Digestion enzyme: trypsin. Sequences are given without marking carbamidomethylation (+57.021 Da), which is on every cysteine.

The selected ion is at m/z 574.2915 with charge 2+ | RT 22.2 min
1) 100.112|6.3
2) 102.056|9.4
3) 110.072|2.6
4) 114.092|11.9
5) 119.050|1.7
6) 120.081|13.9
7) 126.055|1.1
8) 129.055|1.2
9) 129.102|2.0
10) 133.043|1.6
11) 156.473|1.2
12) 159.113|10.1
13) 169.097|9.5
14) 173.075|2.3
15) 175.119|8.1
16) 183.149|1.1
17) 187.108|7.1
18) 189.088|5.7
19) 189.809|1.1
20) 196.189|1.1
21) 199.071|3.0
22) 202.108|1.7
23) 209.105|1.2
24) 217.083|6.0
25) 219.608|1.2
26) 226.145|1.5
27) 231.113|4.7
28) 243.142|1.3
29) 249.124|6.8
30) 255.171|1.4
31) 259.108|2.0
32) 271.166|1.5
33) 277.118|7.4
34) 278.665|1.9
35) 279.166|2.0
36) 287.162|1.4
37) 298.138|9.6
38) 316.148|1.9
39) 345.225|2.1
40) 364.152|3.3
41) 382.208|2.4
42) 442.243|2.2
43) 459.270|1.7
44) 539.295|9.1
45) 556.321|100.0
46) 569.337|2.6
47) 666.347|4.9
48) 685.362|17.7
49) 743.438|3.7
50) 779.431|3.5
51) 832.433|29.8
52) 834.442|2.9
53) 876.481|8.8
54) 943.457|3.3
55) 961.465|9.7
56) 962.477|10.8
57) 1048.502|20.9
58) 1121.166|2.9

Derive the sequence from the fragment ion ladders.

Precursor m/z 574.2915, charge 2+, neutral mass 1146.568 Da.

y series, C-terminal end first, starting from the mass of water plus a proton (19.018):
y1 175.119: +156.101 = R
y3 345.225: +170.106 = perhaps A + V, or G + L/I (order unknown)
y4 459.270: +114.045 = N
y5 556.321: +97.051 = P
y6 685.362: +129.041 = E
y7 832.433: +147.071 = F
y8 961.465: +129.032 = E
y9 1048.502: +87.037 = S
Last y -> MH+ (whole peptide): 99.07 = V

b series, read from the N-terminus, beginning at a proton (1.007):
b2 187.108: +186.101 = perhaps S + V (order unknown)
b3 316.148: +129.040 = E

The steps fix VSEFEPN[gap 170.106]R, where a mass stands for residues that they leave open.

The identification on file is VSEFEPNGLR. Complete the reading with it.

170.106 Da is GL, whose residues add up to 170.106.
Whole peptide: calculated 1146.567 Da, measured 1146.568.

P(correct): 99%
Labelled peaks: 175.12 [y1] | 345.23 [y3] | 459.27 [y4] | 556.32 [y5] | 278.67 [y5^2] | 685.36 [y6] | 832.43 [y7] | 961.47 [y8] | 1048.50 [y9] | 187.11 [b2] | 316.15 [b3] | 442.24 [y4-17] | 539.30 [y5-17] | 943.46 [y8-18] | 169.10 [b2-18] | 298.14 [b3-18] | 159.11 [a2] | 189.09 [int SE-28] | 199.07 [int SE-18] | 217.08 [int SE] | 249.12 [int EF-28] | 259.11 [int EF-18] | 277.12 [int EF] | 364.15 [int SEF] | 382.21 [int PNGL] | 102.06 [imm E] | 120.08 [imm F]